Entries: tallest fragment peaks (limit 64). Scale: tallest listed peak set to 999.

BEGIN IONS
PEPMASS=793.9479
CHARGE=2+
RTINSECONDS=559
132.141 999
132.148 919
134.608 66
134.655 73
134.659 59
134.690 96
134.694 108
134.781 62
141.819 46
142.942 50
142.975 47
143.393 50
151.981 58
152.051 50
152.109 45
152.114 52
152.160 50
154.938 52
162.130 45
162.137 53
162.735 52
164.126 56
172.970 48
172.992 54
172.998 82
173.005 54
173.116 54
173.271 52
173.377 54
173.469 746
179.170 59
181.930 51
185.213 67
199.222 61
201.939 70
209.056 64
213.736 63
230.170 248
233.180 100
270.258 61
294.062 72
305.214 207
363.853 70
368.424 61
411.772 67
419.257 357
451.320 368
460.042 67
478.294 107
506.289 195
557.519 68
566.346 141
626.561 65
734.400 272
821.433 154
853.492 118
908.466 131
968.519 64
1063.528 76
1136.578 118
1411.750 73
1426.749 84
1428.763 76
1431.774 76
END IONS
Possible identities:
- [iTRAQ8plex]-NSLDSSIDK[iTRAQ8plex]: almost certain
Modified residues: an iTRAQ 8-plex tag on the N-terminus and an iTRAQ 8-plex tag on K9
Molecular formula: C53[13C]14H115N17[15N]2O24
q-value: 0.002
From protein: Translation initiation factor eIF2B subunit gamma (GCD1, P09032)
Residues: 203-211
Organism: Saccharomyces cerevisiae
Ion assignments:
intact tag: 305.21
b1: 419.26
y1: 451.32
a2: 478.29
b2: 506.29
y2: 566.35
b4: 734.40
b5: 821.43
y5: 853.49
b6: 908.47
y6: 968.52
b8: 1136.58

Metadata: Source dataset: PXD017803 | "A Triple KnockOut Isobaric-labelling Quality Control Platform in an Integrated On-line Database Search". The sample was obtained from Saccharomyces cerevisiae. The enzyme used for digestion was trypsin. The method of fragmentation was HCD.